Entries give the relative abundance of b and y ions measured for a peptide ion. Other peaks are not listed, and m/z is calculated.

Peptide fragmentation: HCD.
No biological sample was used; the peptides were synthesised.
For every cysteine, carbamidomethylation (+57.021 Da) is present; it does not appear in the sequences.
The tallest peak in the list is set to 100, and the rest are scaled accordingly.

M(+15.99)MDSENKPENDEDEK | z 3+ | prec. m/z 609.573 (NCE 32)
147.1128 21 y1
276.1554 48 y2
279.0832 18 b2
391.1823 7 y3
394.1101 11 b3
481.1421 2 b4
488.1987 27 y8²⁺
520.2249 15 y4
552.2462 9 y9²⁺
609.2676 28 y10²⁺
635.2519 7 y5
673.7889 9 y11²⁺
717.3050 45 y12²⁺
749.2948 16 y6
774.8184 67 y13²⁺
840.3387 17 y14²⁺
878.3374 8 y7
975.3901 100 y8
1103.4851 3 y9
1217.5281 3 y10

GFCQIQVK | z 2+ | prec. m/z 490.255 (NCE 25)
147.1128 17 y1
205.0972 22 b2
246.1812 14 y2
365.1278 15 b3
374.2398 16 y3
388.2102 72 y6²⁺
461.7444 10 y7²⁺
487.3239 22 y4
493.1864 4 b4
606.2704 4 b5
615.3824 37 y5
734.3290 2 b6
775.4131 100 y6
833.3975 4 b7

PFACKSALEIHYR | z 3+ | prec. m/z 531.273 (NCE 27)
175.1190 17 y1
238.1242 9 y3²⁺
245.1284 25 b2
294.6663 6 y4²⁺
316.1656 5 b3
338.1823 7 y2
359.1876 6 y5²⁺
415.7296 10 y6²⁺
475.2412 32 y3
494.7642 6 y8²⁺
502.7471 67 b9²⁺
558.8116 8 y9²⁺
588.3253 22 y4
638.8270 18 y10²⁺
674.3455 100 y11²⁺
717.3679 23 y5
747.8798 90 y12²⁺
830.4519 20 y6
901.4890 6 y7
988.5211 8 y8

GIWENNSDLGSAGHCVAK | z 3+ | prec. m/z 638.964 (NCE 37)
147.1128 87 y1
171.1128 39 b2
218.1499 35 y2
317.2183 17 y3
443.7136 17 y9²⁺
477.2490 44 y4
500.2556 17 y10²⁺
600.2776 21 b5
671.3293 53 y6
742.3665 40 y7
829.3985 29 y8
886.4200 100 y9
999.5040 46 y10
1114.5310 23 y11
1201.5630 21 y12

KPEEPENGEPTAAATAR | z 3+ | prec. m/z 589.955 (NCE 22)
175.1190 1 y1
226.1550 1 b2
245.1426 1 y5²⁺
246.1561 1 y2
280.6612 1 y6²⁺
331.1850 1 y7²⁺
347.2037 2 y3
355.1976 1 b3
355.6714 1 b6²⁺
379.7114 100 y8²⁺
412.6929 2 b7²⁺
418.2408 6 y4
441.2036 6 b8²⁺
444.2327 1 y9²⁺
472.7434 1 y10²⁺
484.2402 5 b4
489.2780 9 y5
505.7249 32 b9²⁺
529.7649 1 y11²⁺
554.2513 2 b10²⁺
560.3151 8 y6
581.2930 1 b5
604.7751 2 b11²⁺
640.2937 3 b12²⁺
642.8126 1 y13²⁺
661.3628 5 y7
675.8123 2 b13²⁺
707.3339 1 y14²⁺
710.3356 4 b6
711.3308 2 b14²⁺
758.4155 48 y8
761.8546 1 b15²⁺
824.3785 3 b7
881.4000 6 b8
887.4581 1 y9
944.4796 1 y10
1010.4425 28 b9
1208.5430 1 b11

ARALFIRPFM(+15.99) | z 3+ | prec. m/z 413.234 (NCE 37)
150.0949 1 b3²⁺
166.0532 31 y1
228.1455 32 b2
280.1712 1 b5²⁺
299.1826 54 b3
313.1216 11 y2
410.1744 10 y3
412.2667 100 b4
414.7638 46 b7²⁺
463.2902 20 b8²⁺
536.8243 9 b9²⁺
559.3351 58 b5
566.2755 24 y4
672.4191 10 b6
679.3596 15 y5
826.4280 2 y6
925.5731 2 b8

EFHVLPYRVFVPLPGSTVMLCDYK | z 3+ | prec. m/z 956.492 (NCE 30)
147.1128 15 y1
310.1761 40 y2
414.1772 89 b3
513.2456 48 b4
515.2408 11 y8²⁺
571.3113 25 b9²⁺
585.2337 24 y4
626.3297 9 b5
635.7939 39 y11²⁺
644.8455 30 b10²⁺
694.3797 23 b11²⁺
698.3178 10 y5
742.9061 24 b12²⁺
829.3583 39 y6
1116.5063 9 y9
1121.5736 74 y19²⁺
1173.5278 11 y10
1178.1156 49 y20²⁺
1227.6498 14 y21²⁺
1270.5806 100 y11
1387.7521 36 b11
1480.7174 27 y13
1597.8889 23 b13